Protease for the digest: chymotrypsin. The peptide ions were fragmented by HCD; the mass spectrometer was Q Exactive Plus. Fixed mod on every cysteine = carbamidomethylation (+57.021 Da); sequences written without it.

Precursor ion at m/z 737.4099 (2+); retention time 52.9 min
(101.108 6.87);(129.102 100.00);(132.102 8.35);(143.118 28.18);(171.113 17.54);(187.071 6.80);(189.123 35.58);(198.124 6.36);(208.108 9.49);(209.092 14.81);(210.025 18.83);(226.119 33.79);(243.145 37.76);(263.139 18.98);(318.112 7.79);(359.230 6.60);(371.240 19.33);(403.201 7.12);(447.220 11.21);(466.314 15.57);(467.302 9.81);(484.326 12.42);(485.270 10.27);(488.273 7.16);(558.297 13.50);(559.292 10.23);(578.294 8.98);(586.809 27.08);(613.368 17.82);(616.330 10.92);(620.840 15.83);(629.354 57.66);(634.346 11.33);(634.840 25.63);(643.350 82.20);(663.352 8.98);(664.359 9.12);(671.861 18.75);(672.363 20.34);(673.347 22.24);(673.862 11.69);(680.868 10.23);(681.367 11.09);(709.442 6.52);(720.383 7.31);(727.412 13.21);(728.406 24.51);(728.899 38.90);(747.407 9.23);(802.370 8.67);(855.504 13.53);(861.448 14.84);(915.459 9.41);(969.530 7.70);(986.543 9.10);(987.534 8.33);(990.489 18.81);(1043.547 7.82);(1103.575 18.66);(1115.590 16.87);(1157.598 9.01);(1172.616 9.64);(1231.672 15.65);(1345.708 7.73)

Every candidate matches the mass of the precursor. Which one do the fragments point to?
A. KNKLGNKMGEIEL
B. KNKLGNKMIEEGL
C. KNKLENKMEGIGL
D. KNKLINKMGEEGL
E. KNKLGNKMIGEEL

C fits best.

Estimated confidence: high
Peak annotations: 101.108 a1, 132.102 y1, 171.113 y2-H2O, 187.071 EG internal, 189.123 y2, 226.119 b2-NH3, 243.145 b2, 318.112 MEG internal, 359.230 y4, 371.240 b3, 466.314 b4-H2O, 467.302 b4-NH3, 484.326 b4, 485.270 NKLE internal, 488.273 y5, 558.297 b9²⁺, 578.294 b10-NH3²⁺, 586.809 b10²⁺, 613.368 b5, 634.346 b11-H2O²⁺, 634.840 b11-NH3²⁺, 643.350 b11²⁺, 663.352 b12-NH3²⁺, 664.359 y12-H2O²⁺, 671.861 b12²⁺, 672.363 b12²⁺ M+1, 727.412 b6, 728.406 precursor-H2O²⁺, 728.899 precursor-NH3²⁺, 747.407 y7, 855.504 b7, 861.448 y8, 969.530 b8-NH3, 986.543 b8, 990.489 y9, 1103.575 y10, 1115.590 b9, 1172.616 b10, 1231.672 y11, 1345.708 y12